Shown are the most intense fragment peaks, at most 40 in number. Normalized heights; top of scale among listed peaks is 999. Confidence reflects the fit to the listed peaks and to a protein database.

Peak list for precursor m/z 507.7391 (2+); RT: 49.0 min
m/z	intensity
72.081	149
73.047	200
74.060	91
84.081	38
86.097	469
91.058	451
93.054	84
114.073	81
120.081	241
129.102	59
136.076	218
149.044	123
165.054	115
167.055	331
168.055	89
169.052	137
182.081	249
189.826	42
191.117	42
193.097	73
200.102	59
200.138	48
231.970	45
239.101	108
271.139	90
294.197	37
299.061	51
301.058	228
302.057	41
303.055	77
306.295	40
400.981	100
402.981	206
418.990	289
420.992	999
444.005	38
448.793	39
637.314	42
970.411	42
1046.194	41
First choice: AQAMFNLGY [0.95]
Mods: none | Molecular formula: C46H67N11O13S | Intensity explained: 24% | Protein's organism: Homo sapiens | Precursor neutral mass: 1013.464 Da | Order not shown by the fragments: A1-Q2, M4-L7
Identified fragments:
| m/z | ion |
|---|---|
| 182.081 | y1 +Y |
| 239.101 | y2 +G |
| 200.102 | b2 +AQ |
| 271.139 | b3 +A |
| 86.097 | immonium L/I |
| 120.081 | immonium F |
| 136.076 | immonium Y |

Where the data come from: The sample was obtained from Homo sapiens. Experimental condition: material: kidney tumour tissue; clinical group: renal cell carcinoma; extract: HLA class I immunopeptides (W6/32 immunoprecipitation); fraction: 5. The peptides were not produced by a protease digestion step. Run on Q Exactive HF.